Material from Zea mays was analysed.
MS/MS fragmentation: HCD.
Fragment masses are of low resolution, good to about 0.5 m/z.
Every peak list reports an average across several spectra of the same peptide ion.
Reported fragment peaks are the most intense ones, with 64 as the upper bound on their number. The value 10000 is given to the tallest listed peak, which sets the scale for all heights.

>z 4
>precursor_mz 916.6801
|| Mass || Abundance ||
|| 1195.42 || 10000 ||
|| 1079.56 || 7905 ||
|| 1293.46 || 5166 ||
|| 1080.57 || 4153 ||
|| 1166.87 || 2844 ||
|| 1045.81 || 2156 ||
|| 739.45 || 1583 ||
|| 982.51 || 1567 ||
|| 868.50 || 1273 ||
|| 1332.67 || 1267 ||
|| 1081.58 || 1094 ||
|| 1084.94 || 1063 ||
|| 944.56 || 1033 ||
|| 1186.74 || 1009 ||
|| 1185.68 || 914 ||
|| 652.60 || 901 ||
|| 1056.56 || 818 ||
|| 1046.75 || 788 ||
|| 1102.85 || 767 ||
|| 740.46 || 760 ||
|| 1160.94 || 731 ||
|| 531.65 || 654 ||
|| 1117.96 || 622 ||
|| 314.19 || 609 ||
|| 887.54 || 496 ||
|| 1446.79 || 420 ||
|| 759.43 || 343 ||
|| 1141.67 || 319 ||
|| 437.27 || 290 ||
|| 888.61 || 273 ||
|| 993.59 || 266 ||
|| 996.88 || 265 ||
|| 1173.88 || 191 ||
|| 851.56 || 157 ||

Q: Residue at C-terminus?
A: Arginine [R].

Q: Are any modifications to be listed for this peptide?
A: None.

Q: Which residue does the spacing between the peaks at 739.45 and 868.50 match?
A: The two peaks differ by 129.05; this matches glutamate (E), residue mass 129.04.

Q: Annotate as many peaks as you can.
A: y3+ at 437.27, y6+ at 739.45, y7+ at 868.50, y8+ at 982.51, y9+ at 1079.56, y17++ at 996.88, y27+++ at 1084.94, y28+++ at 1117.96, y29+++ at 1160.94, b3+ at 314.19, b9+ at 1056.56, b10+ at 1185.68, b17++ at 1045.81, b20++ at 1195.42, b22++ at 1293.46, y20++ or b19++ at 1166.87, y12+ or b11+ at 1332.67, y6+ iso1 at 740.46, y9+ iso1 at 1080.57

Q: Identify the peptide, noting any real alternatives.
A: SPEVWDRADEFIPERFDLEGPVPNESNTDFR (0.98)

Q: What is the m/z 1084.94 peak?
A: Assignment for m/z 1084.94: y27+++, i.e. the last 27 residues (WDRADEFIPERFDLEGPVPNESNTDFR), charge 3+.

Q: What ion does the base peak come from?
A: m/z 1195.42: b20++, the first 20 residues (SPEVWDRADEFIPERFDLEG), charge 2+.